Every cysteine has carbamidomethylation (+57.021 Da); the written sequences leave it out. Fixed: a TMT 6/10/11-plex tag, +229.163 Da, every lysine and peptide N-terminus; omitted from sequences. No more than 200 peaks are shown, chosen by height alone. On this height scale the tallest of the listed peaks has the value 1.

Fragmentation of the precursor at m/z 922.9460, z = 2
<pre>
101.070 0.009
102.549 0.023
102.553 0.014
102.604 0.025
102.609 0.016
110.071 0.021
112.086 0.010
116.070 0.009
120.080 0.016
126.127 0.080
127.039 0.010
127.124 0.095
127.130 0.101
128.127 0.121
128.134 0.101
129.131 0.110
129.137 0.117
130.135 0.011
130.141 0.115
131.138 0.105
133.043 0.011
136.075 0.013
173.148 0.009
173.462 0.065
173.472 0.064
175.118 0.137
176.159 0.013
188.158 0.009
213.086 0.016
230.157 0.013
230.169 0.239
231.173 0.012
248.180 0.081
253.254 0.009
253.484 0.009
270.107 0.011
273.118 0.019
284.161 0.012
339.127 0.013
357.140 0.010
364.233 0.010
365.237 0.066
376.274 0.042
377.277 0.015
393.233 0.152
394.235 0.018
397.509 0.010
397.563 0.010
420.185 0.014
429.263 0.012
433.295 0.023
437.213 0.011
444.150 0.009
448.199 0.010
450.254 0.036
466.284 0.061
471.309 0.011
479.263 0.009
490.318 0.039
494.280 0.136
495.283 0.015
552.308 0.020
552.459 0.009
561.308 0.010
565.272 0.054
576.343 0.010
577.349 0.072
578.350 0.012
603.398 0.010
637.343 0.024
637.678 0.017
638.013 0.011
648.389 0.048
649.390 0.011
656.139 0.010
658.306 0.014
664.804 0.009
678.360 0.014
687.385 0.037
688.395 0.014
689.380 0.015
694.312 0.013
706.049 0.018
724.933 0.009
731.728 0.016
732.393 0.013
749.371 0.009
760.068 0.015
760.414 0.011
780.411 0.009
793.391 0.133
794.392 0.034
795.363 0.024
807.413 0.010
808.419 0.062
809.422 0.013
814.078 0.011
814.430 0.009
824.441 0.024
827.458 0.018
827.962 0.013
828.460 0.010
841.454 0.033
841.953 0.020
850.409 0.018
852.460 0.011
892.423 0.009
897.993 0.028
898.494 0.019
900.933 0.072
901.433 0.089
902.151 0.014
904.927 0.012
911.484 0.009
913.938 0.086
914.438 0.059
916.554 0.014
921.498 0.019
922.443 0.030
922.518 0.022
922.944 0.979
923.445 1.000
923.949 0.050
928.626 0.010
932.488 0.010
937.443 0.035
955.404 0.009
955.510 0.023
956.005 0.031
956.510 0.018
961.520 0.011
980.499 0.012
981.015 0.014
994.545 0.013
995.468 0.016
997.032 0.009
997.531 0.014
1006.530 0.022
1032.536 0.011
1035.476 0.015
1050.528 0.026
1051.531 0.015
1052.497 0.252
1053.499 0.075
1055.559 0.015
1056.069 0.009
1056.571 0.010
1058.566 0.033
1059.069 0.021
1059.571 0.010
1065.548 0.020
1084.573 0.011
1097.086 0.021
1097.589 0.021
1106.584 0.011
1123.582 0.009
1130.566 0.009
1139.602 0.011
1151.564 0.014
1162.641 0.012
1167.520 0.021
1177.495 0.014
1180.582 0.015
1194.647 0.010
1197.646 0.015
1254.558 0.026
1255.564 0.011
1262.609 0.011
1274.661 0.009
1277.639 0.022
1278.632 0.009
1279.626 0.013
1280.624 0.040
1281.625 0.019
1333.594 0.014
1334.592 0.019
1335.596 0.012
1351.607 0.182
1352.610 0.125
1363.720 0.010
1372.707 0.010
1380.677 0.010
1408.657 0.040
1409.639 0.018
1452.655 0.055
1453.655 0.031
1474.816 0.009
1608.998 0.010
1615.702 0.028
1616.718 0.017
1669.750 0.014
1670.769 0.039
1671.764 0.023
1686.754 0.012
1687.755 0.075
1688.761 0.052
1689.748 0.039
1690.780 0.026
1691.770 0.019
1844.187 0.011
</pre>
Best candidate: YTPSDGSLTEQFDR, very strong
Precursor error: -0.9 ppm; Backbone bonds with an ion: 12 of 13; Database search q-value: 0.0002; Protein match: Glucoamylase (CTHT_0002240, G0RZA2); Residues: 462-475; Precursor neutral mass: 1843.877 Da
Fragment annotation:
175.118 → y1+
437.213 → y3+
565.272 → y4+
694.312 → y5+
795.363 → y6+
995.468 → y8+
1052.497 → y9+
1167.520 → y10+
1254.558 → y11+
1351.607 → y12+
1452.655 → y13+
393.233 → b1+
494.280 → b2+
678.360 → b4+
793.391 → b5+
850.409 → b6+
937.443 → b7+
1050.528 → b8+
1151.564 → b9+
1280.624 → b10+
1670.769 → b13+
273.118 → y2-NH3+
420.185 → y3-NH3+
1035.476 → y9-NH3+
1333.594 → y12-H2O+
1334.592 → y12-NH3+
1262.609 → b10-H2O+
365.237 → a1+
466.284 → a2+
1123.582 → a9+
913.938 → p-H2O++
922.944 → p++
357.140 → int PSDG
101.070 → imm. Q
112.086 → imm. R-NH3
120.080 → imm. F
136.075 → imm. Y
230.169 → whole tag
126.127 → tag reporter
127.124 → tag reporter
127.130 → tag reporter
128.127 → tag reporter
128.134 → tag reporter
129.131 → tag reporter
129.137 → tag reporter
130.135 → tag reporter
130.141 → tag reporter
131.138 → tag reporter
231.173 → whole tag iso1
394.235 → b1+ iso1
495.283 → b2+ iso1
794.392 → b5+ iso1
914.438 → p-H2O++ iso1
923.445 → p++ iso1
923.949 → p++ iso2
1051.531 → b8+ iso1
1053.499 → y9+ iso1
1255.564 → y11+ iso1
1281.625 → b10+ iso1
1335.596 → y12-NH3+ iso1
1352.610 → y12+ iso1
1453.655 → y13+ iso1
1671.764 → b13+ iso1

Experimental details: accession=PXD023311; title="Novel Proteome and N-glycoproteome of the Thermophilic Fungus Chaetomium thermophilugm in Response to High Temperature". The sample material stems from Thermochaetoides thermophila. The sample: strain: CGMCC 3.17990; material: mycelium; medium: CCM medium; time: 3 days growth; temperature: 30, 50 and 55 °C mixed in one TMT set; fraction: 10. Digestion: trypsin. Acquired on Q Exactive Plus with HCD.